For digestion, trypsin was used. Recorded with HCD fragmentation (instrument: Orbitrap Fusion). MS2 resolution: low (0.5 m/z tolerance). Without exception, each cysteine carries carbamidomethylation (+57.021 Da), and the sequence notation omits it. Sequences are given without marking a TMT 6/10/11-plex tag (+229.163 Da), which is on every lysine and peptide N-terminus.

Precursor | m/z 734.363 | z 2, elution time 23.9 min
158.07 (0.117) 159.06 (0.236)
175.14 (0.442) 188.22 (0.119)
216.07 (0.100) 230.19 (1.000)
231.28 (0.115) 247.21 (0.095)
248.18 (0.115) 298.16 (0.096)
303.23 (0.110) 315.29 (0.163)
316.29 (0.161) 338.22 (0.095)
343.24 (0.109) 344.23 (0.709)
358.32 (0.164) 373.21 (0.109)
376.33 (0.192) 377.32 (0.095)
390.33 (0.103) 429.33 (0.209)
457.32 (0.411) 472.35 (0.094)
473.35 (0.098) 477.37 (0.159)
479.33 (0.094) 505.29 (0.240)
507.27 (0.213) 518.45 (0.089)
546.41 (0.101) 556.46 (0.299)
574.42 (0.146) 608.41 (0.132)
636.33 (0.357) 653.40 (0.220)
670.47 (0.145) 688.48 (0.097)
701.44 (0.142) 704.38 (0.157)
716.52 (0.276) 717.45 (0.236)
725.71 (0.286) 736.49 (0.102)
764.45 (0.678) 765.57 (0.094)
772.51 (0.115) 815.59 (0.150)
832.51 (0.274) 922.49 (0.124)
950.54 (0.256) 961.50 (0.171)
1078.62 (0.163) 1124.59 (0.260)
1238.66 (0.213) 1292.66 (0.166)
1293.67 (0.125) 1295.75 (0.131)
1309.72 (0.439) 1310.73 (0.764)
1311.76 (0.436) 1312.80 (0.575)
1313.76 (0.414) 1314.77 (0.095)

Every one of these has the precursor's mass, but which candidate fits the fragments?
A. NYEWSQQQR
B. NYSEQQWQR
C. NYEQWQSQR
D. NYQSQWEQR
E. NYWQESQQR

C, peptide NYEQWQSQR. b and y ion matches: 9 for A, 8 for B, 15 for C, 8 for D and 9 for E.

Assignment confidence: firm
Fragment matches:
ion	m/z
y1+	175.14
y2+	303.23
y3+	390.33
y4+	518.45
y5+	704.38
y6+	832.51
y7+	961.50
y8+	1124.59
b1+	344.23
b2+	507.27
b3+	636.33
b4+	764.45
b5+	950.54
b6+	1078.62
y3-NH3+	373.21
a2+	479.33
a3+	608.41
a5+	922.49
imm(W)	159.06
b4+ isotope	765.57